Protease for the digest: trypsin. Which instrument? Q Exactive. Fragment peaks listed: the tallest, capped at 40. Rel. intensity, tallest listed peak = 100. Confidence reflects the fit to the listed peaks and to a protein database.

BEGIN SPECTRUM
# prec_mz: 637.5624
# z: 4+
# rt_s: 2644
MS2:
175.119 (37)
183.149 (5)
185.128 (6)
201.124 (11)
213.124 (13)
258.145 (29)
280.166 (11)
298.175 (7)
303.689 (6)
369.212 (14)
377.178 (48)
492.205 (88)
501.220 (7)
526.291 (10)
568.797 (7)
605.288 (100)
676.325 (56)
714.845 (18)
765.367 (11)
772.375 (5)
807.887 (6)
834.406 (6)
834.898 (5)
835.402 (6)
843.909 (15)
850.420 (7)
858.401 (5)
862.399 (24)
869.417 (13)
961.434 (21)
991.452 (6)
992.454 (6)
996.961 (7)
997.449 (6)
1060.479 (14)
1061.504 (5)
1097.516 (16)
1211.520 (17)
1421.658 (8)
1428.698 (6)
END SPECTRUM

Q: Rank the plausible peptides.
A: GVTPSLAPHEHPIGYEWALDSDR
Assignment confidence: 99%
Other possibilities: -

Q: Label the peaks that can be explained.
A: 175.119 = y1 | 185.128 = internal-LA | 201.124 = internal-VT | 258.145 = b3 | 280.166 = internal-VTP-H2O | 298.175 = internal-VTP | 369.212 = internal-PSLA | 377.178 = y3 | 492.205 = y4 | 501.220 = internal-PHEH | 605.288 = y5 | 676.325 = y6 | 834.406 = b16-H2O^2 | 862.399 = y7 | 961.434 = y16^2 | 991.452 = y8 | 992.454 = y8 13C | 996.961 = y17^2 | 1211.520 = y10 | 1421.658 = y12

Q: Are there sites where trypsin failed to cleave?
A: None present.